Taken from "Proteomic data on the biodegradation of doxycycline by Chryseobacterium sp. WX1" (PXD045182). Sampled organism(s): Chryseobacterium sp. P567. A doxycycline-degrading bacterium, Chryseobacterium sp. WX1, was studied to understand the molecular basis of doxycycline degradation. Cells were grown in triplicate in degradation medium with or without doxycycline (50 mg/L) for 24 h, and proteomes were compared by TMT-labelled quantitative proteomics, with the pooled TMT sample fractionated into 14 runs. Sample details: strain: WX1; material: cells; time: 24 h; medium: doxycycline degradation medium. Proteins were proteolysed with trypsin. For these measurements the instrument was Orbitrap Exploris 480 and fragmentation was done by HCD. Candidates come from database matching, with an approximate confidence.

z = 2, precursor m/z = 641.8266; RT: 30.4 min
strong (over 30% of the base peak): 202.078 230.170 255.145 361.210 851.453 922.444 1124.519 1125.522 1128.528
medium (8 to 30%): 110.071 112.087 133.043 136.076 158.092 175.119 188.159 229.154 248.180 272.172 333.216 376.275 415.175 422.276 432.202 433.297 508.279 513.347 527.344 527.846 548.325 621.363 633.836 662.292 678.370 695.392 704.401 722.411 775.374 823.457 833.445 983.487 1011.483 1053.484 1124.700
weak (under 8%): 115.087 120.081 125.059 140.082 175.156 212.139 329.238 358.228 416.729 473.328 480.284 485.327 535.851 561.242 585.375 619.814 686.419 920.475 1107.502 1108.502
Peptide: [TMT6plex]-MFLTEC[Carbamidomethyl]PR 0.99
Mods: a TMT 6/10/11-plex tag on the N-terminus and carbamidomethylation on C6; Formula: C53[13C]4H92N13[15N]O15S2; Monoisotopic mass: 1281.6413 Da; Error: -2.0 ppm; Bonds covered: 7 of 7; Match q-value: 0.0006; Measured neutral mass: 1281.639 Da
Ion assignments:
- 175.12: y(1)+
- 272.17: y(2)+
- 432.20: y(3)+
- 561.24: y(4)+
- 662.29: y(5)+
- 775.37: y(6)+
- 922.44: y(7)+
- 361.21: b(1)+
- 508.28: b(2)+
- 621.36: b(3)+
- 722.41: b(4)+
- 851.45: b(5)+
- 1011.48: b(6)+
- 158.09: y(1)-NH3+
- 255.15: y(2)-NH3+
- 415.18: y(3)-NH3+
- 704.40: b(4)-H2O+
- 833.45: b(5)-H2O+
- 333.22: a(1)+
- 480.28: a(2)+
- 823.46: a(5)+
- 983.49: a(6)+
- 112.09: imm(R-NH3)
- 120.08: imm(F)
- 133.04: imm(C(cam))
- 230.17: intact tag